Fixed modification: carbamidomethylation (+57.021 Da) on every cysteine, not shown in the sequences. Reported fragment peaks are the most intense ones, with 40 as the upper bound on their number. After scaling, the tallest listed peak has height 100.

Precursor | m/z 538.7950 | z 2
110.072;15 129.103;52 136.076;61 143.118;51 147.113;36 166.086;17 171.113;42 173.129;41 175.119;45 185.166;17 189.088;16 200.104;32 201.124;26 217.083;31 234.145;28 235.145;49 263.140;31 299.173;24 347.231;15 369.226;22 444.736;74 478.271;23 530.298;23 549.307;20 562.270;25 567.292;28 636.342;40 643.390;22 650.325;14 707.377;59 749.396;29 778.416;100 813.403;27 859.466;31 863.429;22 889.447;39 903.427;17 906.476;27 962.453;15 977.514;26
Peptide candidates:
  VAQAASAMLSK 99%
Modifications: none; Elemental formula: C45H81N13O15S; Theoretical neutral mass: 1075.5696 Da; Precursor mass error: +5.4 ppm; Bond coverage: 10 of 10; Order not fixed by the main ion series: none
Explained peaks:
m/z 778.416: y8
m/z 444.736: y9-H2O^2
m/z 707.377: y7
m/z 129.103: y1-H2O
m/z 143.118: a2
m/z 171.113: b2
m/z 173.129: LS-CO internal
m/z 636.342: y6
m/z 889.447: y9-NH3
m/z 147.113: y1
m/z 200.104: AQ internal
m/z 234.145: y2
m/z 906.476: y9
m/z 977.514: y10
m/z 201.124: LS internal
m/z 299.173: b3
m/z 478.271: y4
m/z 549.307: y5
m/z 347.231: y3

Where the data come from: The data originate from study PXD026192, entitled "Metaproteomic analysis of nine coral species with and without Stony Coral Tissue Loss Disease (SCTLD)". Sample details: organism: Diploria labyrinthiformis; material: coral nubbin (tissue with skeleton). Peptides were generated by digestion with trypsin. Instrument | Orbitrap Fusion Lumos.